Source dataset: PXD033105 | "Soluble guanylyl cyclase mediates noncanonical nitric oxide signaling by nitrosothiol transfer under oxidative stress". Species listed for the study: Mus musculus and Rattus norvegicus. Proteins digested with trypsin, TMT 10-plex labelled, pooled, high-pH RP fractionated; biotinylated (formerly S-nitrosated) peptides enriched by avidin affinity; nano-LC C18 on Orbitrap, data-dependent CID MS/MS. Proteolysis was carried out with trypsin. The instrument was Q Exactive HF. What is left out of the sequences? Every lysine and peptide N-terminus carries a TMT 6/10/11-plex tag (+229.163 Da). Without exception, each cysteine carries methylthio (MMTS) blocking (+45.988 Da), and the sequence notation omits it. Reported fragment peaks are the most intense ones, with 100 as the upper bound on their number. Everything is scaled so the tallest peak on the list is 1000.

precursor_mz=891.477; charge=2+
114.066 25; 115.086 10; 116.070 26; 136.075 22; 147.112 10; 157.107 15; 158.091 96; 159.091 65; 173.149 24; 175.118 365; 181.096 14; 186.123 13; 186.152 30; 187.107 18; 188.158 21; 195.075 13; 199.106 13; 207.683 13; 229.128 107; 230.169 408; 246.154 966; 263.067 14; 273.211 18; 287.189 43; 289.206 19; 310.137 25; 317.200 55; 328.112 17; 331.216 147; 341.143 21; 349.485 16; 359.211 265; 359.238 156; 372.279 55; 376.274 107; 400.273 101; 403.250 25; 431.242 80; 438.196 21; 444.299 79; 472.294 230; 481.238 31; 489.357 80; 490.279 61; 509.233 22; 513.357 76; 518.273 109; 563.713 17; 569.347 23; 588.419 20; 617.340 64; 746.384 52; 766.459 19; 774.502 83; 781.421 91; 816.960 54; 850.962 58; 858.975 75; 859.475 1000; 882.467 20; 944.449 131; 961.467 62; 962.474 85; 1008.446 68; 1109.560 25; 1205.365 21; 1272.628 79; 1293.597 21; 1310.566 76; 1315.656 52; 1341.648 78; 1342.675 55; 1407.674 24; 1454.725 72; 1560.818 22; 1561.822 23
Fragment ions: 376.274 y1, 489.357 y2, 588.419 y3, 774.502 y4, 317.200 b1, 431.242 b2, 518.273 b3, 617.340 b4, 746.384 b5, 1008.446 b7, 1293.597 b9, 944.449 b7-CH4SO, 1342.675 b10-CH4SO, 289.206 a1, 403.250 a2, 490.279 a3, 859.475 precursor-CH4SO²⁺, 882.467 precursor-H2O²⁺, 159.091 immonium W, 230.169 intact tag
Candidates, best first:
  SNSVEM[+15.9949]DWVLK (0.90)
Calculated mass: 1780.9435 Da; Share of listed intensity explained: 38%; Cleavages seen: 9 of 10; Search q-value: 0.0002
Further peaks fit a co-eluting peptide: ELPPDQAEYCIAR (2+, m/z 890.43): 175.118 y1, 246.154 y2, 359.238 y3, 472.294 b2, 569.347 b3, 781.421 b5, 1109.560 b8, 1272.628 b9